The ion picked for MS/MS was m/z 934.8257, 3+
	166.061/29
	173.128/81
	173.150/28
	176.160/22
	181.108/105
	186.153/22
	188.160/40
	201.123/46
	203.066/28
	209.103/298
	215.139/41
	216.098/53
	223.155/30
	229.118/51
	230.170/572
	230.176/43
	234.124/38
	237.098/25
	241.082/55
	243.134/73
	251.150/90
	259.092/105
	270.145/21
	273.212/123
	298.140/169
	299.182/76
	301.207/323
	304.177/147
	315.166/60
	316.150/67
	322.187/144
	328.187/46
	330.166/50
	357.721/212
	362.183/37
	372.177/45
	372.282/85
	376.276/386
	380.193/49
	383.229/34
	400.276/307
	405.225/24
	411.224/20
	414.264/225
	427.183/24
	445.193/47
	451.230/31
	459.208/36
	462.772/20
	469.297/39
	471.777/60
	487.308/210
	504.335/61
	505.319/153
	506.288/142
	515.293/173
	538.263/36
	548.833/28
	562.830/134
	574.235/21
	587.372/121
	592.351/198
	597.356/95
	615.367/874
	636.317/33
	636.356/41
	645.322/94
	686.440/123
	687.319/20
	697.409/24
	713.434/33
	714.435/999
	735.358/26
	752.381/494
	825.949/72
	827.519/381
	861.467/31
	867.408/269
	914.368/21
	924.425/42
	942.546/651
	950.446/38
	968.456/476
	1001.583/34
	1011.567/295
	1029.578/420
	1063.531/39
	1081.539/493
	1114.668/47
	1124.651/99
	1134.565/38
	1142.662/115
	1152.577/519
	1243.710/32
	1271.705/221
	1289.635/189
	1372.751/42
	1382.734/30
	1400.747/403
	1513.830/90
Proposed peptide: (tmt)-AVSQVLDSLEEIHALTDC(cam)SEK(tmt) - 99%
Chemical formula: C114[13C]8H202N28[15N]2O42S | Intensity explained: 87% | Protein match: Peripheral plasma membrane protein CASK (Cask, Q62915) | Position in protein: 346-366
Peak assignments: int. SL-CO 173.128; int. HA-CO 181.108; int. SL 201.123; int. DS 203.066; int. HA 209.103; int. LT 215.139; int. SQ 216.098; int. IH-CO 223.155; int. LD 229.118; tag ion 230.170; int. EE-H2O 241.082; int. LE 243.134; int. IH 251.150; int. EE 259.092; a1 273.212; int. LDS-H2O 298.140; b1 301.207; int. VSQ 315.166; int. LDS 316.150; int. IHA 322.187; int. VLD 328.187; int. SLE 330.166; int. EIH-H2O 362.183; int. LEE 372.177; a2 372.282; y1 376.276; int. EIH 380.193; b2 400.276; int. DSLE 445.193; int. EIHA 451.230; int. SLEE 459.208; b3-H2O 469.297; b3 487.308; y2 505.319; a4 587.372; y3 592.351; b4-H2O 597.356; b4 615.367; y9-H2O 2+ 636.317; y9 2+ 645.322; a5 686.440; b5-NH3 697.409; b5 714.435; y4-NH3 735.358; y4 752.381; b13 2+ 825.949; b6 827.519; b14 2+ 861.467; y5 867.408; b7 942.546; y6-H2O 950.446; y6 968.456; a8 1001.583; b8-H2O 1011.567; b8 1029.578; y7-H2O 1063.531; y7 1081.539; a9 1114.668; b9-H2O 1124.651; y8-H2O 1134.565; b9 1142.662; y8 1152.577; a10 1243.710; b10 1271.705; y9 1289.635; a11 1372.751; b11-H2O 1382.734; b11 1400.747; b12 1513.830

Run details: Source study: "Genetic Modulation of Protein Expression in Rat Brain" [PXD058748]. The sample was obtained from Rattus norvegicus. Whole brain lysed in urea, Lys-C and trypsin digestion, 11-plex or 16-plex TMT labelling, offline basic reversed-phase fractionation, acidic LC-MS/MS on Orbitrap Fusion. The proteins had been digested by trypsin. Mass spectrometer: Orbitrap Fusion. Fragmentation method: HCD.